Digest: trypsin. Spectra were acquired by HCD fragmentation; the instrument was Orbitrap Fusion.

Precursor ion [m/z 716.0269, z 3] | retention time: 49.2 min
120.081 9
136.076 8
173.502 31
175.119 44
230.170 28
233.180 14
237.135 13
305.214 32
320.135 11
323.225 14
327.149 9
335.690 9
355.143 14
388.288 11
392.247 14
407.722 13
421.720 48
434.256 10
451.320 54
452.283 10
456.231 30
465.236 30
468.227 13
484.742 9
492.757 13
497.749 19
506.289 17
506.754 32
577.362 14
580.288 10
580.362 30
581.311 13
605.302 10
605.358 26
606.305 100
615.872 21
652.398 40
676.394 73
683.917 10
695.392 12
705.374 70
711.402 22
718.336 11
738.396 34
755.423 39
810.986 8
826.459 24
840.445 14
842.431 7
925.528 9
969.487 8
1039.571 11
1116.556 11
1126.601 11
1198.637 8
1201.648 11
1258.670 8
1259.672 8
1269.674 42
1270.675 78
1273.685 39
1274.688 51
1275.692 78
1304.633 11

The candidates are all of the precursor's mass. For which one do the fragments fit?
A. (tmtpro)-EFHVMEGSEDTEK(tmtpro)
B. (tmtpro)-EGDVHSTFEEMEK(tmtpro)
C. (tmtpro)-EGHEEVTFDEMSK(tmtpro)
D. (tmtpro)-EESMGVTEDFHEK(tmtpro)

Option B.

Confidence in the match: firm
Ion assignments:
F immonium	120.081
tag ion	305.214
b5^2	421.720
b1	434.256
y1	451.320
b6-H2O^2	456.231
b6^2	465.236
b7-H2O^2	506.754
b8-H2O^2	580.288
y2	580.362
b3	606.305
b4	705.374
y3	711.402
b10^2	718.336
y4	840.445
b5	842.431
y5	969.487
y6	1116.556
y8	1304.633